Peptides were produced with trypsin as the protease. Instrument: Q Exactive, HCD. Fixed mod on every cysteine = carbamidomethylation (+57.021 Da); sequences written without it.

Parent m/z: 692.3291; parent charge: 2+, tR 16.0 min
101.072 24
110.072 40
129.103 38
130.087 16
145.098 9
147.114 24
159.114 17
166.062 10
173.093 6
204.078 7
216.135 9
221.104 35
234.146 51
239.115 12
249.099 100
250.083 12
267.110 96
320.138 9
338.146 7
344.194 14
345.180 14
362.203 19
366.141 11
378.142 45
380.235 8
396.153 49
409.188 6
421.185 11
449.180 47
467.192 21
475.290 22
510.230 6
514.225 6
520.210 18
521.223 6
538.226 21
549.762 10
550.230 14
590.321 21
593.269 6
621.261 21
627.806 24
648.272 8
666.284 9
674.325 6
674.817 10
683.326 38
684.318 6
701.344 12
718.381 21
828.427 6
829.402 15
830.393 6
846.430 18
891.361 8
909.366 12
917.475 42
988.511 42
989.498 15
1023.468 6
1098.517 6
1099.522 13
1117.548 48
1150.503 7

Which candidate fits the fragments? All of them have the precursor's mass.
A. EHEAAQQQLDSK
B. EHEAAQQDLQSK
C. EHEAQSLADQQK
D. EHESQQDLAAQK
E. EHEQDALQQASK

Option B, EHEAAQQDLQSK.

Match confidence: very high
Annotated peaks: 101.072 = imm Q | 110.072 = imm H | 129.103 = y1-H2O | 130.087 = y1-NH3 | 147.114 = y1 | 216.135 = y2-H2O | 234.146 = y2 | 239.115 = a2 | 249.099 = b2-H2O | 267.110 = b2 | 320.138 = internal HEA-H2O | 338.146 = internal HEA | 344.194 = y3-H2O | 345.180 = y3-NH3 | 362.203 = y3 | 378.142 = b3-H2O | 396.153 = b3 | 409.188 = internal HEAA | 449.180 = b4-H2O | 467.192 = b4 | 475.290 = y4 | 510.230 = a5 | 520.210 = b5-H2O | 538.226 = b5 | 590.321 = y5 | 627.806 = y11^2 | 648.272 = b6-H2O | 666.284 = b6 | 683.326 = prec-H2O^2 | 701.344 = y6-NH3 | 718.381 = y6 | 828.427 = y7-H2O | 829.402 = y7-NH3 | 846.430 = y7 | 891.361 = b8-H2O | 909.366 = b8 | 917.475 = y8 | 988.511 = y9 | 1099.522 = y10-H2O | 1117.548 = y10 | 1150.503 = b10